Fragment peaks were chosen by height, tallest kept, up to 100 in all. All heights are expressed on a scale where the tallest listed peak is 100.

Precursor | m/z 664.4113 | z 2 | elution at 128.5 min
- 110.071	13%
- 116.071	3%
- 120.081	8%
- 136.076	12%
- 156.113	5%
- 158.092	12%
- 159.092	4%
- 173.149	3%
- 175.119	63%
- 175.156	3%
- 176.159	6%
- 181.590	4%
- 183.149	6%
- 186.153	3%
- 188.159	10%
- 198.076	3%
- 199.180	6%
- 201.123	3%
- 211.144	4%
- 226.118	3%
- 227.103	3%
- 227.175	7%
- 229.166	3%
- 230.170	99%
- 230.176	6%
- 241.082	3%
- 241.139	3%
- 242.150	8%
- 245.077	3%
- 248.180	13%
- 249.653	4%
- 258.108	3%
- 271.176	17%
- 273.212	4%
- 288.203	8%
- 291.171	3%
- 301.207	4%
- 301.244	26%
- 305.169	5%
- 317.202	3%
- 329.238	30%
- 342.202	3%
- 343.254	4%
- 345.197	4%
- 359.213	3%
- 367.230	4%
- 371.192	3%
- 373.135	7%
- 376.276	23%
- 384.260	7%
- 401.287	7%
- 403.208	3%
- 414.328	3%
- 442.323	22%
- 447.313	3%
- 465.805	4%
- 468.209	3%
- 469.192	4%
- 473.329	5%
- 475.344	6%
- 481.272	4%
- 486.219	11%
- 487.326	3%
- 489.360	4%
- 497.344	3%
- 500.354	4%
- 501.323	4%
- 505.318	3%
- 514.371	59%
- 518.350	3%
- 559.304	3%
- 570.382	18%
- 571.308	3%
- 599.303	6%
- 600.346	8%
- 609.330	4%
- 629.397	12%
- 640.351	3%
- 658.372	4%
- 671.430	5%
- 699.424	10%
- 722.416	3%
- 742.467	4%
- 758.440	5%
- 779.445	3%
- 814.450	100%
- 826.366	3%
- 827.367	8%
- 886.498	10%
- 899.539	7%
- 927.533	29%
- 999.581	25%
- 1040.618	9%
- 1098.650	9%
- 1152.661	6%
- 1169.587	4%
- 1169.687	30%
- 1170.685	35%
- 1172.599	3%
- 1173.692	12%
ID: (tmt)-VLQEDILLR
Posterior probability: 99%
Elemental formula: C57[13C]4H107N14[15N]O17
Calculated mass: 1326.8074 Da
Precursor error: +0.5 ppm
Intensity explained: 62%
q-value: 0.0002
Precursor neutral mass: 1326.808 Da
Fragment annotation:
158.09 y1-NH3
175.12 y1
199.18 int. IL-CO
227.18 int. IL
230.17 tag ion
242.15 int. LQ
245.08 int. ED
258.11 int. QE
271.18 y2-NH3
288.20 y2
301.24 a1
329.24 b1
342.20 int. DIL
371.19 int. LQE
373.14 int. QED
384.26 y3-NH3
401.29 y3
414.33 a2
442.32 b2
486.22 int. LQED
497.34 y4-NH3
514.37 y4
570.38 b3
629.40 y5
671.43 a4
699.42 b4
758.44 y6
814.45 b5
886.50 y7
899.54 a6
927.53 b6
999.58 y8
1040.62 b7

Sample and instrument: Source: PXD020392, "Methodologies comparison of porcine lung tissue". Sample: Sus scrofa domesticus. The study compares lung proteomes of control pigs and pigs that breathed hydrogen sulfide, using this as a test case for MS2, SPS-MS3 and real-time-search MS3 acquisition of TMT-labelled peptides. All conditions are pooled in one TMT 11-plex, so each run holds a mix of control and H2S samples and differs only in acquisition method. The sample: material: lung tissue; tmt mix: control and hydrogen sulfide inhalation lung samples; fraction: fraction 4. Proteins were digested with trypsin. Spectra were acquired by HCD fragmentation; the instrument was Orbitrap Fusion Lumos.